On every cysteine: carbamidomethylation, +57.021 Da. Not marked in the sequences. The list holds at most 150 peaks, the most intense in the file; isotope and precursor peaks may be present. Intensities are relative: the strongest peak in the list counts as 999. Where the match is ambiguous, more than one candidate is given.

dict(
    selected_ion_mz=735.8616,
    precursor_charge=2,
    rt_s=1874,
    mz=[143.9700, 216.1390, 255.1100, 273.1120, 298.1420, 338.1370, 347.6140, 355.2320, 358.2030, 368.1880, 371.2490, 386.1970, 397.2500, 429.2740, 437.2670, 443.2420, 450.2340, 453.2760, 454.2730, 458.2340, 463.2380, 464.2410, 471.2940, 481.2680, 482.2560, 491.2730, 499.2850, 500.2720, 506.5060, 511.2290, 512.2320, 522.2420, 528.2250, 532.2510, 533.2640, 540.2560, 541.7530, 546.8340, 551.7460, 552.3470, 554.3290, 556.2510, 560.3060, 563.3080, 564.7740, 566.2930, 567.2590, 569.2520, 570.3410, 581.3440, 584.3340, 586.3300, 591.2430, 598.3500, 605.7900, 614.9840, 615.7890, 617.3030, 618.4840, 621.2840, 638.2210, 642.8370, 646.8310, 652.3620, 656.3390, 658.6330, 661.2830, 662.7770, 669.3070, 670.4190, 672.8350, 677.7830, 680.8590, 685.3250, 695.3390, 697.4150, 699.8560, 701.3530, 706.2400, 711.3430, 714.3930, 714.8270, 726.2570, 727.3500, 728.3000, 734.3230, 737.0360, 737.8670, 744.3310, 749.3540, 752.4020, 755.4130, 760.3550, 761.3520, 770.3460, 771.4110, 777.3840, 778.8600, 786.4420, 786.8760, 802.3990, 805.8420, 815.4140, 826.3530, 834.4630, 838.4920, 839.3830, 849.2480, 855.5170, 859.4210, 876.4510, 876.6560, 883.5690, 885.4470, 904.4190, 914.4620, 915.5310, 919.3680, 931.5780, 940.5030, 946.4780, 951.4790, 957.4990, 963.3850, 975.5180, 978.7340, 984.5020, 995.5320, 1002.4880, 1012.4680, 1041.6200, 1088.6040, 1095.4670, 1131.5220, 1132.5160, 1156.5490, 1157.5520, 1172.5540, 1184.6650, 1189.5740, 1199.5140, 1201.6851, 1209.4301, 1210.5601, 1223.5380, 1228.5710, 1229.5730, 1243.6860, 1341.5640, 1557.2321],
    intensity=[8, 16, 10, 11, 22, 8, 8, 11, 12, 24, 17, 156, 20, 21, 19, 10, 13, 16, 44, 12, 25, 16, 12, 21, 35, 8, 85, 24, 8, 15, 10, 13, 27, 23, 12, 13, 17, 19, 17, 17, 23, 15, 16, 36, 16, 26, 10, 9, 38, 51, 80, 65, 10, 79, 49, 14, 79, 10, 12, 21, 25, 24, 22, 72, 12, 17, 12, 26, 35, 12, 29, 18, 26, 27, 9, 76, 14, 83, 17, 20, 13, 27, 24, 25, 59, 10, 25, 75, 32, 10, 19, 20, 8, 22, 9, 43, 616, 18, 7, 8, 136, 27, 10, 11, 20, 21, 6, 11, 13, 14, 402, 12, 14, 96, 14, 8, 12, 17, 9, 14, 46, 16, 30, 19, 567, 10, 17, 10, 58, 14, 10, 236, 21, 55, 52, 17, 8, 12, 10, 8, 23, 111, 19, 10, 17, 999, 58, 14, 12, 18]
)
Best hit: ELPEAETPLSHTF (good, 95%)
Formula: C66H99N15O23
Matched intensity: 24%
Bond coverage: 6 of 12
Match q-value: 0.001
Protein's organism: Periconia digitata
Labelled peaks: 701.3530 (y6) | 802.3990 (y7) | 1002.4880 (y9) | 1131.5220 (y10) | 1228.5710 (y11) | 540.2560 (b5) | 669.3070 (b6) | 770.3460 (b7) | 1210.5601 (y11-H2O) | 605.7900 (y11-H2O++) | 522.2420 (b5-H2O) | 528.2250 (internal PEAET) | 1132.5160 (y10 13C) | 1229.5730 (y11 13C)

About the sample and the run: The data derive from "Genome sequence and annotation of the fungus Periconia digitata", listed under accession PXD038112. The sample was sourced from Periconia digitata. The sample: strain: Y3 (CNCM I-4278); material: mycelium. The protein sample was treated with trypsin for digestion. The measurements were made on timsTOF Pro.